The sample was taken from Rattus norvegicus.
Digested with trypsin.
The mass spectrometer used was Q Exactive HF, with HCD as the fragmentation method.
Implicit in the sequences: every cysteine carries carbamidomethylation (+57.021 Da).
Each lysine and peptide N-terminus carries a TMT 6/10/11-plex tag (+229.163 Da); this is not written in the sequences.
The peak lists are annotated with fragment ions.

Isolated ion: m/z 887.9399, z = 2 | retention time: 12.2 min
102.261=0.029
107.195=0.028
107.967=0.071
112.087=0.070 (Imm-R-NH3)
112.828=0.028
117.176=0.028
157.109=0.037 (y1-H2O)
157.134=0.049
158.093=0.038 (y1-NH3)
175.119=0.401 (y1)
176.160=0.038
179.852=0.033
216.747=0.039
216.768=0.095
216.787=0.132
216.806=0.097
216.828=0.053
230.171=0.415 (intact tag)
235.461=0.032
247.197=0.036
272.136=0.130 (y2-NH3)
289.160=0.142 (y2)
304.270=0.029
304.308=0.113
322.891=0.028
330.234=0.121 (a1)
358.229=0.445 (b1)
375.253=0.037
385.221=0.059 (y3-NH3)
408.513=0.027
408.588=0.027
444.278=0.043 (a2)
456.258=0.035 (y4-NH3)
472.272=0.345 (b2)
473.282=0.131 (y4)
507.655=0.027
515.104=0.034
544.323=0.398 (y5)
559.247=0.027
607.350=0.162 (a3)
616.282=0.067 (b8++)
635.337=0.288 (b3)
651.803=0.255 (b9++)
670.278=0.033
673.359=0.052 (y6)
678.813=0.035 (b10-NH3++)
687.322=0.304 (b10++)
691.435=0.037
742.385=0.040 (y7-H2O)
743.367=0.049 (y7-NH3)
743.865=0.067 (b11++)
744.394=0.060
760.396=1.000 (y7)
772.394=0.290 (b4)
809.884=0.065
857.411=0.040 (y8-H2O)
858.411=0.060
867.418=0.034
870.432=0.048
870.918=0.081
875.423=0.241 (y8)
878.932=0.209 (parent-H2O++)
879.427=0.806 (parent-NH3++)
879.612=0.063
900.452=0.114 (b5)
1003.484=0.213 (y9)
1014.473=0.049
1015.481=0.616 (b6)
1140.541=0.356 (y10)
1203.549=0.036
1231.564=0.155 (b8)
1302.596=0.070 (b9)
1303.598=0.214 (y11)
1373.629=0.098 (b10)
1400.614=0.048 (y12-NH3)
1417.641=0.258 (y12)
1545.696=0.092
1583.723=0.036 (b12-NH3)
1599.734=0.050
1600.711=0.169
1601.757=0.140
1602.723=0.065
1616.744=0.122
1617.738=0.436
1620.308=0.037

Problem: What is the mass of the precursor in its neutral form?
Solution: Taking the proton mass 1.00728 off the m/z and then multiplying by 2 gives 1773.865 Da.

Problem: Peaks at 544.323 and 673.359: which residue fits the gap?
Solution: A gap of 129.036 fits glutamate (E), residue mass 129.043.

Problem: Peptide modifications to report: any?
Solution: No, there is none to report.

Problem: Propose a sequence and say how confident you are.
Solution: QNYHQDSEAAINR
Certainty: 99%

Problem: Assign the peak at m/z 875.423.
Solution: m/z 875.423 is y8: the last 8 residues (DSEAAINR), charge 1+.

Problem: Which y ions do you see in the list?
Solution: y1, y2, y4, y5, y6, y7, y8, y9, y10, y11 and y12.

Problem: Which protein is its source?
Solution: Ferritin heavy chain (Fth1, P19132), residues 11 to 23; the same sequence is also encoded elsewhere (other genes: 2).